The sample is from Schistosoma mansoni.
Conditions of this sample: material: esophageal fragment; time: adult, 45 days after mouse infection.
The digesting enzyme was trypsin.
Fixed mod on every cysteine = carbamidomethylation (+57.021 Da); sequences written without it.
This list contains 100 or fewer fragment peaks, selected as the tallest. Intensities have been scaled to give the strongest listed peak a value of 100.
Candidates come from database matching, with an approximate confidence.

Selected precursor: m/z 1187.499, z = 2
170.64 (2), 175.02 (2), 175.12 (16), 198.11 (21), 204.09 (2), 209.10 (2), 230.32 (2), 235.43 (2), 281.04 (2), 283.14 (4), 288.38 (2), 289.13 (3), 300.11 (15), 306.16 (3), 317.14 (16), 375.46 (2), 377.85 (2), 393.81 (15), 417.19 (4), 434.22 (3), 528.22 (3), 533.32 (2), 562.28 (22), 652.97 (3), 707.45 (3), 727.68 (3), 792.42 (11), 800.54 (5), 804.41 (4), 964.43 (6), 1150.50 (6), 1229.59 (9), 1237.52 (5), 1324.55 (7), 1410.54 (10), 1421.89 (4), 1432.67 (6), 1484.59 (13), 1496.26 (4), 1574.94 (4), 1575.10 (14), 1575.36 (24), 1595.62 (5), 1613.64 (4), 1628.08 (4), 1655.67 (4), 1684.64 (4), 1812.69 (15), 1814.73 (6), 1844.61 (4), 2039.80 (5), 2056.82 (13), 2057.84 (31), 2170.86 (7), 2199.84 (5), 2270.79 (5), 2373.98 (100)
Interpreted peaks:
175.12 → y1
306.16 → y2
434.22 → y3
562.28 → y4
804.41 → y6
964.43 → y7
1150.50 → y9
1237.52 → y10
1324.55 → y11
1484.59 → y12
2057.84 → y17
317.14 → b2
1410.54 → b12
1812.69 → b15
2199.84 → b18
289.13 → y2-NH3
417.19 → y3-NH3
1595.62 → y13-NH3
2039.80 → y17-H2O
300.11 → b2-NH3
2373.98 → prec
283.14 → int. PGQ
Proposed sequence: CRPGQYQCSSGECIEQQMR
Match probability: 99%
Monoisotopic mass: 2372.9719 Da | Share of listed intensity explained: 60% | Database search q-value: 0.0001 | Observed mass: 2372.983 Da